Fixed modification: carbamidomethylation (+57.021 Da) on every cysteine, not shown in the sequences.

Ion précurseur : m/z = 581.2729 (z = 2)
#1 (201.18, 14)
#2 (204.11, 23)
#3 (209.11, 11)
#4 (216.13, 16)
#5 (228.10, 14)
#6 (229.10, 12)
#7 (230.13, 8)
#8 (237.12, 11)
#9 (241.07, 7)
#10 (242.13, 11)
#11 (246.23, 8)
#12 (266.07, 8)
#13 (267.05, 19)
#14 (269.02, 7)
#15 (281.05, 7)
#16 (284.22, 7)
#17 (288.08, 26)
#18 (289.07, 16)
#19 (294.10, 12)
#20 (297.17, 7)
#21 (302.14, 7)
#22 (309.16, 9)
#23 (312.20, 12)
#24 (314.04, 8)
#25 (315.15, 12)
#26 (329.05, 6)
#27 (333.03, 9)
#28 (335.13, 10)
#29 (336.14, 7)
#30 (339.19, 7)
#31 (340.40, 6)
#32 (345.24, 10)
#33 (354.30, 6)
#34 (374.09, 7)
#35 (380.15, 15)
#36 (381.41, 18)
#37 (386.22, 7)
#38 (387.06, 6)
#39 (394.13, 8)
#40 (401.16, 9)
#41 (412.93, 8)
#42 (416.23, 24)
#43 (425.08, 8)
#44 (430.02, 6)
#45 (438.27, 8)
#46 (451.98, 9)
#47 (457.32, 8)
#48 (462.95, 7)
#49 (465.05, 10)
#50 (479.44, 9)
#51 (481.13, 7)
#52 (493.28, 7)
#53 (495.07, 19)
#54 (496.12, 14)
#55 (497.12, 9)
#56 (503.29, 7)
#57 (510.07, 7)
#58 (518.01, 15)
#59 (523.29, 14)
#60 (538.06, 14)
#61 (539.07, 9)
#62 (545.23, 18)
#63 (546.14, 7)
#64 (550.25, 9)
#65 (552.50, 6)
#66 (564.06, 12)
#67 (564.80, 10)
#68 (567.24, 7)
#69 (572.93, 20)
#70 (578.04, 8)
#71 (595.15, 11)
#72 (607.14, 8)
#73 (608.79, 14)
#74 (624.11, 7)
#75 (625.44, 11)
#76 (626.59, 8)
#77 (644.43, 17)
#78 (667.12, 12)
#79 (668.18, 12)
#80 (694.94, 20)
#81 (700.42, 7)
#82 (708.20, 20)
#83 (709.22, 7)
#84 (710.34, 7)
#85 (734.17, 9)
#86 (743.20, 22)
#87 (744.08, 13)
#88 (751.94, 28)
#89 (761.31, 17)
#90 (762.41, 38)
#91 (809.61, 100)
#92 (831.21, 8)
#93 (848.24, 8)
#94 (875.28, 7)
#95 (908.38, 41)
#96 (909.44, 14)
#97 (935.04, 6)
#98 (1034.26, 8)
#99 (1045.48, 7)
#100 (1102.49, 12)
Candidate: (+42.01)-MNIHEYQGK
ID confidence: fairly confident, 90%
Could also be: none close
Molecular formula: C50H76N14O16S
Precursor mass error: +2.4 ppm
Intensity explained: 12%
Protein: Succinate--CoA ligase [ADP-forming] subunit beta (sucC, P80886)
Peak assignments: {"y2": 204.11, "b2": 288.08, "y3-NH3": 315.15, "y6++": 381.41, "b3": 401.16, "y4 or y8++": 495.07, "b4": 538.06, "b5": 667.12, "y6": 761.31}

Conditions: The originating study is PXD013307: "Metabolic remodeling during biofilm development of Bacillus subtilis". Species sampled: Bacillus subtilis subsp. subtilis NCIB 3610 = ATCC 6051 = DSM 10. Sample details: strain: NCIB 3610; material: pellicle biofilm cells; time: 28 h. The peptides come from proteins digested with trypsin. Tandem mass spectra were obtained by HCD. Fragment m/z values are accurate only to about 0.5.